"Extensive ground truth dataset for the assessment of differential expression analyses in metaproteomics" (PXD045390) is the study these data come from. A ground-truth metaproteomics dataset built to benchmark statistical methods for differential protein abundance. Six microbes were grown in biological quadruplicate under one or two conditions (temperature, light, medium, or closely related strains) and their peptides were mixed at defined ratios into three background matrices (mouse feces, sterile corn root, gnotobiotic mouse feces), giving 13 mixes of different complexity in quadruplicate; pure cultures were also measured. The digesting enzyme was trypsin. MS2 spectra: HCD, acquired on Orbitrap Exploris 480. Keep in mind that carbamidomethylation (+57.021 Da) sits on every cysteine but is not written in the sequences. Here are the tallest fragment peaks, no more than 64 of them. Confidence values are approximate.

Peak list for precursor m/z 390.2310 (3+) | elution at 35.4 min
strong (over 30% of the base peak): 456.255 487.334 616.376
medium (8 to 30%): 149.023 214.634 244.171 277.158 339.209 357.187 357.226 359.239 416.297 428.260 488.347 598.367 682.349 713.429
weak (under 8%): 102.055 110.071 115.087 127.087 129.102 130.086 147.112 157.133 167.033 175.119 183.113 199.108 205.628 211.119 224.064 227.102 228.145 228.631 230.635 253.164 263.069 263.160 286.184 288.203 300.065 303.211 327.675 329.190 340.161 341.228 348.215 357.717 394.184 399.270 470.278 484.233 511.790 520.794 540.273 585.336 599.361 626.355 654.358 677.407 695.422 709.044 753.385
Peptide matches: {"AREVPEAIRK": "very high"}
PTMs: none
Molecular formula: C50H89N17O15
Explained intensity: 74%
Backbone bonds with an ion: 8 of 9
Residues whose order the peaks leave open: A1-R2
Ions assigned:
102.055: imm. E
129.102: y1-H2O
130.086: y1-NH3
147.112: y1
199.108: int PE-CO
211.119: b2-NH3
227.102: int PE
228.145: b2
228.631: b4^2
244.171: y4^2
277.158: b5^2
286.184: y2-NH3
303.211: y2
329.190: a3
340.161: b3-NH3
341.228: int AIR
348.215: y6-H2O^2
357.187: b3
399.270: y3-NH3
416.297: y3
428.260: a4
456.255: b4
487.334: y4
511.790: b9^2
598.367: y5-H2O
616.376: y5
654.358: a6
682.349: b6
695.422: y6-H2O
713.429: y6
753.385: b7